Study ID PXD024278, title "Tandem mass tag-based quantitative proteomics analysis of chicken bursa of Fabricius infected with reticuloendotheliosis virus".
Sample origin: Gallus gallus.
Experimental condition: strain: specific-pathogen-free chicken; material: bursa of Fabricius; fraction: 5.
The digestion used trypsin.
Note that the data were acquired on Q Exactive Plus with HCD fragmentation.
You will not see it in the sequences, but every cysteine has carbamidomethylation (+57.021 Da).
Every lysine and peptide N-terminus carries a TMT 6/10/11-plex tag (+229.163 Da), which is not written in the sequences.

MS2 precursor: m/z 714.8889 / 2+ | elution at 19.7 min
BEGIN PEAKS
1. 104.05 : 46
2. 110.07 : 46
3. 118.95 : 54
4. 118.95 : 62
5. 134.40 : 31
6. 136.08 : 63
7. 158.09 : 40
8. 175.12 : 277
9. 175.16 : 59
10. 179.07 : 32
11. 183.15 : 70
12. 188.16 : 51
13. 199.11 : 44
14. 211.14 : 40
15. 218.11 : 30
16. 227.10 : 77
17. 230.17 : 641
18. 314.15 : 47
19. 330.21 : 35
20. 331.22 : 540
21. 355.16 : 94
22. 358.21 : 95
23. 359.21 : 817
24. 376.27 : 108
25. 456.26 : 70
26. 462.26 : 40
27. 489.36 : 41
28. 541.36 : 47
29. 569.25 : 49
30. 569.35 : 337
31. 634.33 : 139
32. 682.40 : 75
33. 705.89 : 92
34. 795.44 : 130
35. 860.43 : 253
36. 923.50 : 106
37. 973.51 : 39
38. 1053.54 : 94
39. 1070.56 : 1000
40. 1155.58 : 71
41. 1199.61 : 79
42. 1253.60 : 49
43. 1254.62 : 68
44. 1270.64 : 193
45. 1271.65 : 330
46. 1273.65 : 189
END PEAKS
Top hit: EPLPEQMTVR
Certainty: almost certain
Formula: C59[13C]4H106N15[15N]O19S
Bonds covered: 7 of 9
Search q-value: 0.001
Observed mass: 1427.763 Da
Stretches of unproven order: P4-E5, M7-T8
Marked peaks: 1070.56 [y9] | 359.21 [b1] | 230.17 [tag ion] | 331.22 [a1] | 569.35 [b3] | 175.12 [y1] | 860.43 [y7] | 634.33 [y5] | 795.44 [b5] | 923.50 [b6] | 358.21 [y3-17] | 1053.54 [y9-17] | 355.16 [int(PEQ)] | 705.89 [prec-18^2] | 227.10 [int(PE)] | 1155.58 [b8] | 183.15 [int(PL-28)] | 456.26 [b2] | 541.36 [a3] | 104.05 [imm. M] | 199.11 [int(PE-28)] | 158.09 [y1-17] | 211.14 [int(PL)] | 973.51 [y8]